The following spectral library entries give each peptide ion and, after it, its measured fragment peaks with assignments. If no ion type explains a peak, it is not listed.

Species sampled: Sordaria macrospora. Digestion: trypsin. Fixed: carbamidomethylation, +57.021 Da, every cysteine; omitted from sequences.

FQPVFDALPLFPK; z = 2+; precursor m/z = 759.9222
120.081; 100.0 [immonium F],
129.102; 4.1 [y1-H2O],
147.113; 3.4 [y1],
169.134; 50.6 [internal PV-CO],
183.149; 2.4 [internal LP-CO],
197.129; 31.3 [internal PV],
211.145; 5.0 [internal LP],
226.155; 4.7 [y2-H2O],
244.165; 31.2 [y2],
248.139; 3.2 [a2],
259.107; 23.7 [b2-NH3],
263.100; 1.2 [internal FD],
276.133; 44.8 [b2],
334.140; 5.4 [internal FDA],
344.197; 7.3 [internal PVF],
358.213; 8.6 [internal PLF],
373.183; 1.2 [b3],
391.232; 11.3 [y3],
447.222; 3.5 [internal FDAL],
459.222; 13.2 [internal PVFD],
530.259; 13.5 [internal PVFDA],
601.370; 67.2 [y5],
622.356; 6.9 [y11^2],
643.345; 19.2 [internal PVFDAL],
714.453; 11.5 [y6],
785.493; 18.9 [y7],
900.517; 23.9 [y8],
1047.582; 80.7 [y9],
1146.648; 12.4 [y10],
1243.705; 73.1 [y11]
Probability: 99%

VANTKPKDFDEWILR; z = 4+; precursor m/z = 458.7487
143.118; 25.8 [a2],
158.092; 6.0 [y1-NH3],
159.091; 79.3 [immonium W],
171.113; 20.5 [b2],
175.119; 38.6 [y1],
186.087; 5.8 [internal AN],
188.103; 3.0 [internal NT-CO],
199.180; 3.6 [internal IL-CO],
201.147; 3.1 [y3^2],
212.140; 3.6 [internal TK-H2O],
216.097; 5.8 [internal NT],
226.155; 4.6 [internal KP],
227.175; 2.6 [internal IL],
230.149; 5.7 [internal TK],
271.176; 13.6 [y2-NH3],
287.135; 3.1 [internal ANT],
288.203; 82.5 [y2],
341.183; 4.0 [internal PKD],
386.202; 2.8 [b4],
401.288; 100.0 [y3],
558.789; 4.1 [b10^2],
570.339; 15.6 [y4-NH3],
587.366; 41.2 [y4],
603.277; 10.7 [internal PKDFD],
659.845; 4.1 [y10^2],
698.391; 9.4 [y5-H2O],
716.405; 7.5 [y5],
831.430; 6.8 [y6],
978.496; 2.3 [y7],
1075.502; 12.1 [y8-H2O],
1093.514; 4.8 [y8],
1318.675; 5.0 [y10],
1446.760; 4.6 [y11]
Probability: 99%

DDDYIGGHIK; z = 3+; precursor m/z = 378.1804
84.082; 5.1 [immonium K-NH3],
86.097; 57.7 [immonium L/I],
88.040; 37.2 [a1],
110.071; 8.4 [immonium H],
129.102; 4.8 [y1-H2O],
130.086; 4.7 [y1-NH3],
136.076; 58.8 [immonium Y],
147.113; 8.2 [y1],
195.087; 3.3 [internal GH],
199.132; 2.2 [y3^2],
203.066; 28.9 [a2],
213.050; 2.0 [b2-H2O],
223.156; 3.9 [internal HI-CO],
227.642; 3.5 [y4^2],
231.061; 27.2 [b2],
249.159; 16.9 [internal YI-CO],
251.151; 5.2 [internal HI],
252.108; 43.1 [internal GGH],
256.152; 18.3 [y5^2],
260.197; 9.0 [y2],
277.155; 1.8 [internal YI],
279.097; 15.0 [internal DY],
308.172; 1.8 [internal GHI],
312.694; 4.9 [y6^2],
328.078; 1.9 [b3-H2O],
346.087; 22.6 [b3],
365.193; 29.9 [internal IGGH],
394.122; 2.3 [internal DDY],
397.256; 7.8 [y3],
454.276; 7.2 [y4],
481.160; 2.3 [a4],
509.154; 1.9 [b4],
511.299; 100.0 [y5],
624.382; 40.9 [y6]
Probability: 99%

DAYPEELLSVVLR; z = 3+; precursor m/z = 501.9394
136.075; 50.0 [immonium Y],
158.092; 1.7 [y1-NH3],
159.076; 13.7 [a2],
159.112; 9.0 [internal SV-CO],
173.129; 1.8 [internal LS-CO],
175.119; 13.7 [y1],
185.165; 1.5 [internal VL-CO],
187.071; 8.1 [b2],
187.107; 5.0 [internal SV],
199.108; 10.0 [internal PE-CO],
201.124; 2.0 [internal LS],
213.159; 2.0 [internal VL],
227.102; 21.3 [internal PE],
233.127; 2.2 [internal YP-CO],
259.092; 2.1 [internal EE],
261.122; 1.3 [internal YP],
271.176; 6.0 [y2-NH3],
286.176; 2.5 [internal SVV],
288.203; 8.6 [y2],
350.134; 4.3 [b3],
356.145; 43.4 [internal PEE],
370.244; 2.5 [y3-NH3],
387.271; 34.8 [y3],
469.229; 17.2 [internal PEEL],
486.339; 24.5 [y4],
519.208; 2.7 [internal YPEE],
555.362; 3.1 [y5-H2O],
568.839; 3.4 [y10-H2O^2],
573.371; 100.0 [y5],
577.842; 7.4 [y10^2],
582.314; 2.9 [internal PEELL],
659.378; 1.1 [y11^2],
668.446; 2.6 [y6-H2O],
677.278; 2.5 [a6],
686.456; 35.4 [y6],
705.268; 10.5 [b6],
781.522; 2.3 [y7-H2O],
790.362; 4.6 [a7],
799.539; 12.0 [y7],
818.352; 6.1 [b7],
928.581; 15.3 [y8],
1057.625; 12.7 [y9]
Probability: 99%